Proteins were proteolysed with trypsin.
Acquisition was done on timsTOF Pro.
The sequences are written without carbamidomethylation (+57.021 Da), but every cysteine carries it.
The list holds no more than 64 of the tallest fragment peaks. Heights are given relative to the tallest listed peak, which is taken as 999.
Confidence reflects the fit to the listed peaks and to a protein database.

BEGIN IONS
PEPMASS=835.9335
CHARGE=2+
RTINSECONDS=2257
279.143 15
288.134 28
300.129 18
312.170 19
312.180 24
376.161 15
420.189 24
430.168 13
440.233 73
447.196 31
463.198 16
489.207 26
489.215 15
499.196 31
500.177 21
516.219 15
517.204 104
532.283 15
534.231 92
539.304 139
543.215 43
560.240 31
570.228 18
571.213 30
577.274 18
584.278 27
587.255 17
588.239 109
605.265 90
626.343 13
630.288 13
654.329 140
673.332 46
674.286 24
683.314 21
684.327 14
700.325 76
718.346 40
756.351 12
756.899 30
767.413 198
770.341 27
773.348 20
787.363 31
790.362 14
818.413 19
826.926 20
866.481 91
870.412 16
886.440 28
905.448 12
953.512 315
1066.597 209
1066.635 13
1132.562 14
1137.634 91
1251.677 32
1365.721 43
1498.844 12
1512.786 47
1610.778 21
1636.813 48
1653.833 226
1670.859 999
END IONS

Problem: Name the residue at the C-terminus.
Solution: R, that is, arginine.

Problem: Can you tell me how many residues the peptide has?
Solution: Peptide length = 15 residues.

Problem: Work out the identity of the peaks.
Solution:
312.180 → y2 +HR
440.233 → y3 +Q
539.304 → y4 +V
654.329 → y5 +D
767.413 → y6 +L
866.481 → y7 +V
953.512 → y8 +S
1066.597 → y9 +L
1137.634 → y10 +A
1251.677 → y11 +N
626.343 → y11++
1365.721 → y12 +N
1512.786 → y13 +F
756.899 → y13++
420.189 → b4
534.231 → b5 +N
605.265 → b6 +A
718.346 → b7 +L
1132.562 → b11
288.134 → b3-H2O
516.219 → b5-H2O
517.204 → b5-NH3
587.255 → b6-H2O
588.239 → b6-NH3
787.363 → b8-H2O
886.440 → b9-H2O
577.274 → a6
826.926 → precursor-H2O++
1670.859 → precursor
300.129 → int. NNA
376.161 → int. FNN
447.196 → int. FNNA

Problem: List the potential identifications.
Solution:
1. ASFNNALSVLDVQHR (confident)